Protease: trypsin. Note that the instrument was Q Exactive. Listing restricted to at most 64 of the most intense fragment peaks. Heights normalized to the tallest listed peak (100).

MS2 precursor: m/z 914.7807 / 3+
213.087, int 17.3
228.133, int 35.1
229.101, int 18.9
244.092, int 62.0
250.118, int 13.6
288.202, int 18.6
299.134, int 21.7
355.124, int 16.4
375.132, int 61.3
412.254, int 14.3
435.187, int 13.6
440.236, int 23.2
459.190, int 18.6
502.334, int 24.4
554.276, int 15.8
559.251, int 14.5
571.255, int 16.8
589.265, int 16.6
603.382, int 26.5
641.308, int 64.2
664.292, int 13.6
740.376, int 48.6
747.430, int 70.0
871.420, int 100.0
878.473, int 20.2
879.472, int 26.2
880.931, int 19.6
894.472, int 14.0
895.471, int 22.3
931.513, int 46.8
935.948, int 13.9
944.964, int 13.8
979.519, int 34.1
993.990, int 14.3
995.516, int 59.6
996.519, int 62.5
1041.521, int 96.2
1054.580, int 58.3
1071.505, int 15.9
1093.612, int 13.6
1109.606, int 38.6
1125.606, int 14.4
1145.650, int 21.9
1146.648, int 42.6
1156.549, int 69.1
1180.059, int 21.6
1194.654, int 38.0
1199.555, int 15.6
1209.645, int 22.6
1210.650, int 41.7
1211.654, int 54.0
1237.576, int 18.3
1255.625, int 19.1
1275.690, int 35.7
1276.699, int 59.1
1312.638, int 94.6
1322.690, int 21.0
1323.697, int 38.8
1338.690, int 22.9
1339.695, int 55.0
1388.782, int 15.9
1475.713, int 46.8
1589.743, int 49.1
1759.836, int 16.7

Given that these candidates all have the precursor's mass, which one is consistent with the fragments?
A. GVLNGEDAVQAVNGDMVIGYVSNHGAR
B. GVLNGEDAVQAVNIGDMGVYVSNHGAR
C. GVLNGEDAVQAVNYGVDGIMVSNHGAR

Answer: C (GVLNGEDAVQAVNYGVDGIMVSNHGAR). Matched b and y ions per candidate: 9 for A, 9 for B and 14 for C.

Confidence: almost certain, 99%
Interpreted peaks:
440.236	y4
554.276	y5 +N
641.308	y6 +S
740.376	y7 +V
871.420	y8 +M
1041.521	y10 +GI
1156.549	y11 +D
1255.625	y12 +V
1312.638	y13 +G
1475.713	y14 +Y
1589.743	y15 +N
1759.836	y17 +AV
993.990	y19^2+ +VQ
1180.059	y23^2+
935.948	y18-17^2+
435.187	int YGVD
Probable co-eluting peptide: GGEMIETLTM(+15.99)GSTTLIR (2+), giving b3 244.092, y2 288.202, b4 375.132, y4 502.334, y5 603.382, y7 747.430, y8 894.472, y9 995.516, y11 1209.645, y12 1338.690